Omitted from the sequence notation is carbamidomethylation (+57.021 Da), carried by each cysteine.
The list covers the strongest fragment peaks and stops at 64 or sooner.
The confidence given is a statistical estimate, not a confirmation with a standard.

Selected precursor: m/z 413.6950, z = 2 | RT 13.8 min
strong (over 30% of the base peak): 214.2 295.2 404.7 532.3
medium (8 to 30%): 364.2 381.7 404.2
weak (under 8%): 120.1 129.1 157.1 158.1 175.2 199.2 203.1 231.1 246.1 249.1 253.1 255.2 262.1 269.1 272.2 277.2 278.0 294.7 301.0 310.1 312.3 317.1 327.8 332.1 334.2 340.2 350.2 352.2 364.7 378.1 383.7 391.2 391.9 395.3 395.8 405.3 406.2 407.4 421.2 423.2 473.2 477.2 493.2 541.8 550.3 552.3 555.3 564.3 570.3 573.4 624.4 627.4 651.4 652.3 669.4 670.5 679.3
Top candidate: FM(+15.99)GASAAR, probability 0.99
Calculated mass: 825.3803 Da | Backbone bonds with an ion: 6 of 7 | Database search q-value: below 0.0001 | Protein match: Cytochrome b-c1 complex subunit Rieske, mitochondrial (AB1Y20_000785, A0AB34KBF1) | Observed mass: 825.375 Da | Residues whose order the peaks leave open: S5-A6
Ions assigned: 157.1 (y1-H2O); 175.2 (y1); 246.1 (y2); 277.2 (b2-H2O); 295.2 (b2); 352.2 (b3); 404.2 (y4); 404.7 (p-H2O++); 423.2 (b4); 532.3 (y6); 624.4 (a7); 679.3 (y7)

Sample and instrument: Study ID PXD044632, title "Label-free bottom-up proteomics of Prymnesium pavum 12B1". The sample analysed here came from Prymnesium parvum. Digestion was done with trypsin. Note that the data were acquired on Orbitrap Fusion with CID fragmentation. Fragment m/z values are accurate only to about 0.5.